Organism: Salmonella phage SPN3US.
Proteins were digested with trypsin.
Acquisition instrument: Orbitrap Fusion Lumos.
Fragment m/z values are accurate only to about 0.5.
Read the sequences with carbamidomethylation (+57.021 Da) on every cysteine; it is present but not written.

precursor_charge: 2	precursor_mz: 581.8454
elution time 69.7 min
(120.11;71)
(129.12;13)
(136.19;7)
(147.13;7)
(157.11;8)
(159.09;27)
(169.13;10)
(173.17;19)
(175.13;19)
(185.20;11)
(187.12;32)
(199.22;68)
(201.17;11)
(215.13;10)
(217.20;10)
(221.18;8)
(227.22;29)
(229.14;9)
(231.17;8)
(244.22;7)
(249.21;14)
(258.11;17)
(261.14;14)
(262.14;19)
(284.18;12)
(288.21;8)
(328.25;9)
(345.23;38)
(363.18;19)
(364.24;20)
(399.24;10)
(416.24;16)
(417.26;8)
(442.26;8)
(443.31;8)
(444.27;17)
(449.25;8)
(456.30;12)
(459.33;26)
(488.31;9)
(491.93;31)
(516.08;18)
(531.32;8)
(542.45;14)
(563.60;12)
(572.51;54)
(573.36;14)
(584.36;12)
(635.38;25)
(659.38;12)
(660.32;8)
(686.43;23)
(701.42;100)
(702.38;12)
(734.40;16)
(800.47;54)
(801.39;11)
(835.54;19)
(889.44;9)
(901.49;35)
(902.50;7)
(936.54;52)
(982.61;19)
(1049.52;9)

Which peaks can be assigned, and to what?
147.13  y1+ +K
261.14  y2+ +N
488.31  y4+ +NI
635.38  y5+ +F
734.40  y6+ +V
835.54  y7+ +T
936.54  y8+ +T
1049.52  y9+ +L
227.22  b2+ +IL
328.25  b3+ +T
129.12  y1-H2O+
244.22  y2-NH3+
199.22  a2+
572.51  p-H2O++
120.11  F immonium

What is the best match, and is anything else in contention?
- ILTTVFNINK | high, 99%

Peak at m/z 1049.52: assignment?
m/z 1049.52 represents y9+, namely the last 9 residues (LTTVFNINK), charge 1+.